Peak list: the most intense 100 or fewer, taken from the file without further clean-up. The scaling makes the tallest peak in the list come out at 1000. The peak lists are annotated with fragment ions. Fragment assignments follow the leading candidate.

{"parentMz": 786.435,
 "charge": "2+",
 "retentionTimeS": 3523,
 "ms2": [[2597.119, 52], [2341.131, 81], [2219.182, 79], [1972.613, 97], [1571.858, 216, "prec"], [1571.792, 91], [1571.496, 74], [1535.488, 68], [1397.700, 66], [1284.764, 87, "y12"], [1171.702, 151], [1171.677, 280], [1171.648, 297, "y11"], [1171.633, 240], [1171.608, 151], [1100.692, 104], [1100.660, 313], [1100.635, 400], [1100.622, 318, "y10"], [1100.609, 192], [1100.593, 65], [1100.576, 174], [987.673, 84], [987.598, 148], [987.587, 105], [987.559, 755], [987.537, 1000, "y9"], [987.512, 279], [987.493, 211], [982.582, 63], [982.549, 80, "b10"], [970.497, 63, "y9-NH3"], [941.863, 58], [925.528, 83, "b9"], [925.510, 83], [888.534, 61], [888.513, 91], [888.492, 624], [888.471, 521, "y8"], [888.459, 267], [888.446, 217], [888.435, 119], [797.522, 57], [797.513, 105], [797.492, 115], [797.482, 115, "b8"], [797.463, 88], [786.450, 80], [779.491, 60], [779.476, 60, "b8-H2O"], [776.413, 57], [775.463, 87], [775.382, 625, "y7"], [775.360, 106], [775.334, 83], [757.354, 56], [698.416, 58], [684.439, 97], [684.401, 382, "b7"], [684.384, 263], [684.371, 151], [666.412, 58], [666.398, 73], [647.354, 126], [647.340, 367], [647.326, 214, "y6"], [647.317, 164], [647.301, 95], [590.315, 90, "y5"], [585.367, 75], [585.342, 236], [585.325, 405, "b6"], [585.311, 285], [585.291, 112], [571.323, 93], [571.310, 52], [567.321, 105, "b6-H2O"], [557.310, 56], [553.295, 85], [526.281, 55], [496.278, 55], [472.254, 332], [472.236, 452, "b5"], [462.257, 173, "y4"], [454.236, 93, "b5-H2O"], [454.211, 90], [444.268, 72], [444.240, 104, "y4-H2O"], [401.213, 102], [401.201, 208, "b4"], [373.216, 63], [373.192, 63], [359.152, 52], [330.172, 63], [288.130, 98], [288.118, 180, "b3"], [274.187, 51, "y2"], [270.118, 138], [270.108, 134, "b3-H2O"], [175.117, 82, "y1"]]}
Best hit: ASEIAIVLQGQGMVR (high, 99%)
Calculated mass: 1570.8501 Da
Matched intensity: 37%
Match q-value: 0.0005
Observed mass: 1570.855 Da

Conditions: Sample origin: Gossypium hirsutum. The study developed an alkaline extraction with an acidified ethanol gossypol-removal step to make a cottonseed meal protein isolate fit for human food. Label-free shotgun proteomics compared the isolate before and after gossypol removal, with three biological replicates each. Digestibility fractions from an in vitro pepsin and trypsin/chymotrypsin assay were also profiled. Protease: trypsin. The instrument in this experiment was TripleTOF 6600.